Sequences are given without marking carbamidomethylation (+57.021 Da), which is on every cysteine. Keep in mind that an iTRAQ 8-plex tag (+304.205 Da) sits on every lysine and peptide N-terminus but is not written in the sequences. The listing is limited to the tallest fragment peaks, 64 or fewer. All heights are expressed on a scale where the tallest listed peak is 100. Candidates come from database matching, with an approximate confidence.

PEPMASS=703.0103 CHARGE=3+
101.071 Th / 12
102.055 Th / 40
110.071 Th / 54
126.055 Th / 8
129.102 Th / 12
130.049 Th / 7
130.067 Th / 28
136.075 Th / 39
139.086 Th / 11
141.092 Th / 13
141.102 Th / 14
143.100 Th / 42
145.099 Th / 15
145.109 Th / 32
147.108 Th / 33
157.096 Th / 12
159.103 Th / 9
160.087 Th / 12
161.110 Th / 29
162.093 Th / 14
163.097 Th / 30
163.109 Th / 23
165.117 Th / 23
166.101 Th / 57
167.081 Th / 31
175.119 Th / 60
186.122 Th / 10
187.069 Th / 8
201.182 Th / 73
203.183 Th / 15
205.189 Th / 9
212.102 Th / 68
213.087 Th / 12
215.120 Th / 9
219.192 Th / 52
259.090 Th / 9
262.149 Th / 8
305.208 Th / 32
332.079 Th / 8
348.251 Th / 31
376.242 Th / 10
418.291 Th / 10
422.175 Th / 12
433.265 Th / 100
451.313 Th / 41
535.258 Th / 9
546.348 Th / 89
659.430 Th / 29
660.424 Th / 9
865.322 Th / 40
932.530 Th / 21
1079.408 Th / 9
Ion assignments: 175.119 -> y1 +R | 262.149 -> y2 +S | 422.175 -> y3 +C | 535.258 -> y4 +I | 865.322 -> y6 +SY(ph) | 433.265 -> b1 +Q | 546.348 -> b2 +L | 659.430 -> b3 +I | 932.530 -> b6 +SGE | 101.071 -> Imm-Q | 102.055 -> Imm-E | 136.075 -> Imm-Y | 305.208 -> cleaved tag
Top hit: QLISGEPNVSY(ph)ICSR (confidence 0.98)
Molecular formula: C80[13C]7H144N24[15N]O31PS; Calculated monoisotopic mass: 2106.0124 Da; Mass error: -1.6 ppm; Source protein: Putative glycogen synthase kinase-3 homolog (gskt, P83101); Protein positions: 183-197; Organism: Drosophila melanogaster; Neutral mass: 2106.009 Da

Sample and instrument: Sampled organism(s): Drosophila melanogaster. Experimental condition: material: male reproductive system (testis, accessory gland, ejaculatory duct, ejaculatory bulb); extract: TiO2 phosphopeptide enrichment; mixed conditions: Wolbachia wMel-infected and uninfected males, 3 replicates each. Digest: trypsin. Note that the data were acquired on Q Exactive HF with HCD fragmentation.